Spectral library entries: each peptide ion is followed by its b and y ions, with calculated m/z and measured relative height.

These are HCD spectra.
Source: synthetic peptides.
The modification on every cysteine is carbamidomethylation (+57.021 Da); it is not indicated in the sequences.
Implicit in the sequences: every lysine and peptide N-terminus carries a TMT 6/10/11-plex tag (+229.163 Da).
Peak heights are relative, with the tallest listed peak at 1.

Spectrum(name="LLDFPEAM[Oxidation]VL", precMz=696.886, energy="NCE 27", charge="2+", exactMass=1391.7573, mass=np.array([132.10, 231.17, 343.25, 378.21, 449.24, 456.34, 571.37, 675.34, 718.43, 815.49, 944.53, 1015.57, 1162.60]), y=np.array([0.039, 0.632, 0.039, 0.211, 0.066, 0.066, 0.303, 0.105, 1.000, 0.013, 0.382, 0.369, 0.158]), assignment=["y1", "y2", "b1", "y3", "y4", "b2", "b3", "y6", "b4", "b5", "b6", "b7", "b8"])

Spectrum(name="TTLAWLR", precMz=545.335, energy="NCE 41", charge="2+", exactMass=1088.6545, mass=np.array([175.12, 288.20, 331.22, 432.27, 474.28, 616.39, 658.40, 759.45, 802.47]), y=np.array([0.740, 0.070, 0.120, 0.240, 0.050, 1.000, 0.060, 0.140, 0.210]), assignment=["y1", "y2", "b1", "b2", "y3", "b4", "y5", "y6", "b5"])

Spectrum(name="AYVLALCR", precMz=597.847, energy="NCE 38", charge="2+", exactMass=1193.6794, mass=np.array([175.12, 301.21, 335.15, 448.23, 464.27, 519.27, 563.34, 632.35, 676.42, 731.42, 747.46, 860.54, 894.49]), y=np.array([1.000, 0.690, 0.160, 0.090, 0.690, 0.190, 0.960, 0.270, 0.910, 0.210, 0.990, 0.210, 0.310]), assignment=["y1", "b1", "y2", "y3", "b2", "y4", "b3", "y5", "b4", "y6", "b5", "b6", "y7"])

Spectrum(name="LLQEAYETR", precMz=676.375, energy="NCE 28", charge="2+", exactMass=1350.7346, mass=np.array([175.12, 276.17, 343.25, 405.21, 456.34, 568.27, 584.40, 639.31, 713.44, 768.35, 784.48, 896.41, 947.54, 1009.49, 1076.58, 1177.63]), y=np.array([0.190, 1.000, 0.270, 0.020, 0.150, 0.020, 0.090, 0.220, 0.210, 0.050, 0.170, 0.080, 0.110, 0.160, 0.370, 0.060]), assignment=["y1", "y2", "b1", "y3", "b2", "y4", "b3", "y5", "b4", "y6", "b5", "y7", "b6", "y8", "b7", "b8"])

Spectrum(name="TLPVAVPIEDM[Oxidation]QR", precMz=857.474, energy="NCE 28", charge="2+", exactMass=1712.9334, mass=np.array([175.12, 303.18, 331.22, 444.30, 450.21, 541.35, 565.24, 640.42, 711.46, 810.53, 904.42, 1003.49, 1020.67, 1074.52, 1149.71, 1173.59, 1264.73, 1270.65, 1383.73]), y=np.array([0.070, 0.030, 0.500, 1.000, 0.200, 0.020, 0.060, 0.120, 0.230, 0.380, 0.180, 0.030, 0.020, 0.030, 0.020, 0.010, 0.050, 0.180, 0.020]), assignment=["y1", "y2", "b1", "b2", "y3", "b3", "y4", "b4", "b5", "b6", "y7", "y8", "b8", "y9", "b9", "y10", "b10", "y11", "y12"])